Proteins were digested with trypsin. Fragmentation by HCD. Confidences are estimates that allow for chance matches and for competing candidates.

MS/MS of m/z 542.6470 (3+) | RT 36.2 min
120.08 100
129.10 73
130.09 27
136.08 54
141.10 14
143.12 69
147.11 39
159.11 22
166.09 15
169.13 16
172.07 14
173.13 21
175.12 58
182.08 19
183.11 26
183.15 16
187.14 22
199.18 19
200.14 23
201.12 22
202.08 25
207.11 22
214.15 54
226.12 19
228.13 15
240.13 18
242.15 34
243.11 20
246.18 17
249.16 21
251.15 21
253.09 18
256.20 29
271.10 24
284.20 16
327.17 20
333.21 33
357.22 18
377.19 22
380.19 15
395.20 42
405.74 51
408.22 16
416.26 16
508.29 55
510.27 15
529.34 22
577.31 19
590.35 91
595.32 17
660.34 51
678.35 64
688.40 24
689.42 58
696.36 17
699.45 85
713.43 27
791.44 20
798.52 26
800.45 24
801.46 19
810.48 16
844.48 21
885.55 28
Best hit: (cam)-VTHLSTLQVGSLSVK, tentative, 50%; VTH(cam)LSTLQVGSLSVK, speculative, 20%; something else, speculative, 30%
The fragments leave the site open.
Peaks accounted for for the first candidate:
147.11  y1
246.18  y2
333.21  y3
590.35  y6
689.42  y7
395.20  b3
508.29  b4
595.32  b5
696.36  b6
130.09  y1-NH3
800.45  y8-NH3
240.13  b2-H2O
377.19  b3-H2O
577.31  b5-H2O
678.35  b6-H2O
791.44  b7-H2O
129.10  a1